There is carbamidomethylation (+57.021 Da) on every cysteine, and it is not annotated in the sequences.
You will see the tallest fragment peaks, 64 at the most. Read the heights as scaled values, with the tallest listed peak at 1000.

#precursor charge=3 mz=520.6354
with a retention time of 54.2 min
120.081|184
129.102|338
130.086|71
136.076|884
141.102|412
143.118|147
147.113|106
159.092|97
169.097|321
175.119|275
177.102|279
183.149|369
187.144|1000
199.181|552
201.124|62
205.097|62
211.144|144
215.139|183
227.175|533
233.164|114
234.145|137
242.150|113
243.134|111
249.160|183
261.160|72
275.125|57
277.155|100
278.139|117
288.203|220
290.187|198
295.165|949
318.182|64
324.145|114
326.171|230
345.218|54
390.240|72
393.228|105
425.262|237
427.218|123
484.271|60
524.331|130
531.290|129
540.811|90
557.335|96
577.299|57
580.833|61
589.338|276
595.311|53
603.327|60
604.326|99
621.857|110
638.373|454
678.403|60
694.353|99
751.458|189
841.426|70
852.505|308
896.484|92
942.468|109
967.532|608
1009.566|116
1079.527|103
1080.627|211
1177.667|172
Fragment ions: 175.12 y1; 288.20 y2; 425.26 y3; 524.33 y4; 638.37 y5; 751.46 y6; 852.51 y7; 967.53 y8; 484.27 y8++; 540.81 y9++; 1177.67 y10; 589.34 y10++; 215.14 b2; 187.14 a2; 326.17 internal PLD; 427.22 internal PLDT; 595.31 internal PAPLDT
Candidates, best first:
- TLPAPLDTINVHLR [secure]
Modifications: none; Theoretical neutral mass: 1558.8831 Da; Matched intensity: 35%; Backbone bonds with an ion: 11 of 13; Protein: Lysosomal alpha-glucosidase (GAA, P10253); Position in protein: 806-819

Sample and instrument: Taxonomy: Homo sapiens. Conditions of this sample: clinical group: histologically normal; time: adult; material: monocytes; extract: basic reversed-phase peptide fractionation; method: basic reversed-phase fractionation, LTQ Orbitrap Elite; fraction: 03. MS2 fragmentation method: HCD.